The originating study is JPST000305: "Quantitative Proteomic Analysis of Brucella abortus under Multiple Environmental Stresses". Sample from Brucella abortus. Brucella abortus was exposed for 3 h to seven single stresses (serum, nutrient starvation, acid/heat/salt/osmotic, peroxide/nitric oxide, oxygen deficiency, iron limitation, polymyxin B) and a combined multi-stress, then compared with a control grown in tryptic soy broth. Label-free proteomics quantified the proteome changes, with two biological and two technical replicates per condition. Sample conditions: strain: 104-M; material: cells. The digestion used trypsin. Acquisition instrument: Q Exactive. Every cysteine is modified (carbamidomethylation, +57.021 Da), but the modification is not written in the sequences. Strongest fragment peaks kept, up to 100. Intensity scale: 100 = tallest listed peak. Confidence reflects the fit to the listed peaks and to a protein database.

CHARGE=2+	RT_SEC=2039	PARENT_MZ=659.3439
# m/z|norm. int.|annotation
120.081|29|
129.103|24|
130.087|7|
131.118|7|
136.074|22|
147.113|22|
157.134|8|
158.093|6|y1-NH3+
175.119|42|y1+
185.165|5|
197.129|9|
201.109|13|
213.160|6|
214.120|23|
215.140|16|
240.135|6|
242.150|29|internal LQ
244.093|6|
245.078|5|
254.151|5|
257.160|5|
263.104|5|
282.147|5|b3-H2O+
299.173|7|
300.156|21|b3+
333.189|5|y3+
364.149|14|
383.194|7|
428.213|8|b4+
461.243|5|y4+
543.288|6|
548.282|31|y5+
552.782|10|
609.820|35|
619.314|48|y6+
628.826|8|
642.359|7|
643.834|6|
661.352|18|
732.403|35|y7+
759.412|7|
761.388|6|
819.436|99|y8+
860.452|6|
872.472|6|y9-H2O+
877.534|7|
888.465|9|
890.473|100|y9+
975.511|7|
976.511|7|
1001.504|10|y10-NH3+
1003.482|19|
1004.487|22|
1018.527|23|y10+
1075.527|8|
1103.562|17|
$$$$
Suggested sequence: ADLQASLASQSAR
Probability: 99%
Mods: none; Precursor error: +3.6 ppm; Matched intensity: 51%; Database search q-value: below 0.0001; Protein: Exodeoxyribonuclease 7 large subunit (xseA, Q578P4); Precursor neutral mass: 1316.673 Da; Residues the ladder does not order: A1-L3, S11-A12